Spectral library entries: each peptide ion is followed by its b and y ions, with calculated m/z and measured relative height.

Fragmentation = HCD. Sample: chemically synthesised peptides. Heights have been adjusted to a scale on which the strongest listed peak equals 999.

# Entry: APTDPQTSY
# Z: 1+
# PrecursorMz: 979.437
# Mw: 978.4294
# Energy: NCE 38
|| M/Z || norm. int. || assignment ||
|| 169.097 || 513 || b2 ||
|| 182.081 || 189 || y1 ||
|| 269.113 || 270 || y2 ||
|| 270.145 || 189 || b3 ||
|| 370.161 || 135 || y3 ||
|| 385.172 || 999 || b4 ||
|| 482.225 || 108 || b5 ||
|| 498.219 || 54 || y4 ||
|| 595.272 || 351 || y5 ||
|| 610.283 || 81 || b6 ||

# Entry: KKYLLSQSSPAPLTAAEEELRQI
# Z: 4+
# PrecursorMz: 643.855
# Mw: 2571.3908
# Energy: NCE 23
|| M/Z || norm. int. || assignment ||
|| 129.102 || 375 || b2²⁺ ||
|| 132.102 || 250 || y1 ||
|| 260.160 || 250 || y2 ||
|| 416.262 || 562 || y3 ||
|| 458.740 || 125 || y7²⁺ ||
|| 505.624 || 187 || b14³⁺ ||
|| 518.295 || 187 || b9²⁺ ||
|| 529.346 || 375 || y4 ||
|| 529.777 || 187 || y9²⁺ ||
|| 552.982 || 187 || b16³⁺ ||
|| 580.301 || 62 || y10²⁺ ||
|| 595.996 || 125 || b17³⁺ ||
|| 602.340 || 874 || b11²⁺ ||
|| 650.867 || 125 || b12²⁺ ||
|| 658.388 || 437 || y5 ||
|| 707.409 || 562 || b13²⁺ ||
|| 757.932 || 624 || b14²⁺ ||
|| 769.415 || 250 || y14²⁺ ||
|| 771.753 || 999 || b21³⁺ ||
|| 787.431 || 812 || y6 ||
|| 793.451 || 999 || b15²⁺ ||
|| 814.439 || 250 || b22³⁺ ||
|| 815.439 || 62 || y22³⁺ ||
|| 828.970 || 749 || b16²⁺ ||
|| 893.491 || 375 || b17²⁺ ||
|| 916.473 || 437 || y7 ||
|| 958.012 || 312 || b18²⁺ ||
|| 987.511 || 187 || y8 ||
|| 1022.534 || 312 || b19²⁺ ||
|| 1058.548 || 312 || y9 ||

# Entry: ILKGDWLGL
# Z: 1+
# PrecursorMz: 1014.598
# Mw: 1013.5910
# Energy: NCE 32
|| M/Z || norm. int. || assignment ||
|| 227.175 || 111 || b2 ||
|| 302.207 || 50 || y3 ||
|| 355.270 || 71 || b3 ||
|| 412.292 || 222 || b4 ||
|| 488.287 || 30 || y4 ||
|| 527.319 || 676 || b5 ||
|| 713.398 || 999 || b6 ||
|| 788.430 || 818 || y7 ||
|| 826.482 || 838 || b7 ||
|| 883.504 || 182 || b8 ||
|| 901.514 || 272 || y8 ||

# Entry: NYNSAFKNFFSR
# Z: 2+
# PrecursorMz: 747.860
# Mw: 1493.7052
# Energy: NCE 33
|| M/Z || norm. int. || assignment ||
|| 175.119 || 270 || y1 ||
|| 262.151 || 210 || y2 ||
|| 278.114 || 999 || b2 ||
|| 392.156 || 240 || b3 ||
|| 399.716 || 40 || y6²⁺ ||
|| 409.219 || 270 || y3 ||
|| 473.251 || 100 || y7²⁺ ||
|| 479.188 || 150 || b4 ||
|| 508.769 || 70 || y8²⁺ ||
|| 550.226 || 60 || b5 ||
|| 552.285 || 270 || y9²⁺ ||
|| 556.288 || 320 || y4 ||
|| 609.307 || 529 || y10²⁺ ||
|| 670.331 || 899 || y5 ||
|| 690.838 || 340 || y11²⁺ ||
|| 798.426 || 639 || y6 ||
|| 939.432 || 50 || b8 ||
|| 945.494 || 869 || y7 ||
|| 1016.531 || 609 || y8 ||
|| 1103.563 || 759 || y9 ||
|| 1217.606 || 789 || y10 ||

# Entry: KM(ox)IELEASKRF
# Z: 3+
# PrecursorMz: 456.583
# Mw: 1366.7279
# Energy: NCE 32
|| M/Z || norm. int. || assignment ||
|| 166.086 || 50 || y1 ||
|| 195.114 || 70 || b3²⁺ ||
|| 225.645 || 20 || y3²⁺ ||
|| 269.161 || 130 || y4²⁺ ||
|| 276.138 || 60 || b2 ||
|| 304.679 || 230 || y5²⁺ ||
|| 322.187 || 100 || y2 ||
|| 369.201 || 70 || y6²⁺ ||
|| 389.222 || 90 || b3 ||
|| 425.743 || 100 || y7²⁺ ||
|| 450.282 || 200 || y3 ||
|| 490.264 || 130 || y8²⁺ ||
|| 518.264 || 390 || b4 ||
|| 537.314 || 789 || y4 ||
|| 546.806 || 140 || y9²⁺ ||
|| 608.352 || 999 || y5 ||
|| 620.324 || 90 || y10²⁺ ||
|| 631.348 || 340 || b5 ||
|| 737.394 || 490 || y6 ||
|| 760.391 || 90 || b6 ||
|| 831.428 || 20 || b7 ||
|| 850.478 || 240 || y7 ||
|| 979.521 || 160 || y8 ||
|| 1092.605 || 10 || y9 ||

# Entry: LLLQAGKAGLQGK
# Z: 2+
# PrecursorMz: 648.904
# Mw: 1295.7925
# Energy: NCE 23
|| M/Z || norm. int. || assignment ||
|| 147.113 || 53 || y1 ||
|| 204.134 || 173 || y2 ||
|| 227.175 || 440 || b2 ||
|| 332.193 || 67 || y3 ||
|| 340.259 || 173 || b3 ||
|| 468.318 || 160 || b4 ||
|| 479.277 || 226 || y10²⁺ ||
|| 502.298 || 120 || y5 ||
|| 535.819 || 999 || y11²⁺ ||
|| 539.355 || 133 || b5 ||
|| 573.336 || 160 || y6 ||
|| 592.362 || 240 || y12²⁺ ||
|| 758.452 || 480 || y8 ||
|| 795.509 || 40 || b8 ||
|| 829.489 || 519 || y9 ||
|| 957.548 || 306 || y10 ||
|| 1070.632 || 173 || y11 ||
|| 1093.673 || 173 || b11 ||
|| 1150.694 || 40 || b12 ||

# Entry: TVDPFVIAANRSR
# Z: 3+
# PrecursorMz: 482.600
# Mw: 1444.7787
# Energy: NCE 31
|| M/Z || norm. int. || assignment ||
|| 175.119 || 50 || y1 ||
|| 201.123 || 140 || b2 ||
|| 262.151 || 10 || y2 ||
|| 316.150 || 50 || b3 ||
|| 337.688 || 10 || y6²⁺ ||
|| 394.230 || 40 || y7²⁺ ||
|| 443.764 || 60 || y8²⁺ ||
|| 517.299 || 90 || y9²⁺ ||
|| 565.825 || 999 || y10²⁺ ||
|| 603.332 || 20 || y5 ||
|| 623.339 || 609 || y11²⁺ ||
|| 672.873 || 50 || y12²⁺ ||
|| 674.369 || 30 || y6 ||
|| 787.453 || 20 || y7 ||

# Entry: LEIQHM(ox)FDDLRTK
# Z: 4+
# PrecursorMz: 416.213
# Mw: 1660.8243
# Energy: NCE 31
|| M/Z || norm. int. || assignment ||
|| 147.113 || 100 || y1 ||
|| 243.134 || 300 || b2 ||
|| 248.160 || 60 || y2 ||
|| 259.176 || 999 || y4²⁺ ||
|| 316.690 || 170 || y5²⁺ ||
|| 356.218 || 10 || b3 ||
|| 374.203 || 40 || y6²⁺ ||
|| 393.526 || 30 || y9³⁺ ||
|| 404.262 || 160 || y3 ||
|| 447.738 || 60 || y7²⁺ ||
|| 473.906 || 70 || y11³⁺ ||
|| 505.914 || 20 || b12³⁺ ||
|| 517.346 || 360 || y4 ||
|| 521.255 || 90 || y8²⁺ ||
|| 589.785 || 290 || y9²⁺ ||
|| 632.373 || 250 || y5 ||
|| 653.814 || 40 || y10²⁺ ||
|| 747.400 || 150 || y6 ||
|| 894.468 || 100 || y7 ||
|| 1041.503 || 40 || y8 ||

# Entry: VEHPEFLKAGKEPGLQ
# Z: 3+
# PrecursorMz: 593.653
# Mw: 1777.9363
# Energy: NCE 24
|| M/Z || norm. int. || assignment ||
|| 147.076 || 485 || y1 ||
|| 229.118 || 171 || b2 ||
|| 260.160 || 29 || y2 ||
|| 366.177 || 485 || b3 ||
|| 414.235 || 171 || y4 ||
|| 464.267 || 86 || y9²⁺ ||
|| 526.282 || 114 || b9²⁺ ||
|| 592.273 || 29 || b5 ||
|| 683.362 || 86 || b12²⁺ ||
|| 707.390 || 999 || y13²⁺ ||
|| 728.394 || 143 || y7 ||
|| 739.341 || 86 || b6 ||
|| 760.399 || 57 || b14²⁺ ||
|| 775.920 || 571 || y14²⁺ ||
|| 799.431 || 257 || y8 ||
|| 816.941 || 571 || b15²⁺ ||
|| 840.441 || 86 || y15²⁺ ||
|| 852.425 || 200 || b7 ||
|| 927.526 || 57 || y9 ||
|| 980.520 || 29 || b8 ||

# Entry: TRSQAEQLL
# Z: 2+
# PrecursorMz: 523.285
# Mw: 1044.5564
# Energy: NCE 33
|| M/Z || norm. int. || assignment ||
|| 132.102 || 140 || y1 ||
|| 245.186 || 160 || y2 ||
|| 258.156 || 30 || b2 ||
|| 272.646 || 30 || b5²⁺ ||
|| 337.167 || 130 || b6²⁺ ||
|| 345.188 || 10 || b3 ||
|| 401.196 || 50 || b7²⁺ ||
|| 457.738 || 40 || b8²⁺ ||
|| 473.247 || 90 || b4 ||
|| 544.284 || 220 || b5 ||
|| 673.326 || 519 || b6 ||
|| 801.385 || 999 || b7 ||
|| 914.469 || 180 || b8 ||

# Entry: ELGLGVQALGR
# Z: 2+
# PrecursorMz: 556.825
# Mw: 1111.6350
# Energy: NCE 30
|| M/Z || norm. int. || assignment ||
|| 232.140 || 130 || y2 ||
|| 243.134 || 110 || b2 ||
|| 272.664 || 10 || y5²⁺ ||
|| 300.155 || 160 || b3 ||
|| 322.198 || 10 || y6²⁺ ||
|| 345.224 || 80 || y3 ||
|| 407.251 || 30 || y8²⁺ ||
|| 413.239 || 20 || b4 ||
|| 416.262 || 180 || y4 ||
|| 435.761 || 20 || y9²⁺ ||
|| 470.261 || 10 || b5 ||
|| 492.303 || 20 || y10²⁺ ||
|| 544.320 || 450 || y5 ||
|| 643.389 || 180 || y6 ||
|| 700.410 || 999 || y7 ||
|| 813.494 || 100 || y8 ||
|| 870.516 || 549 || y9 ||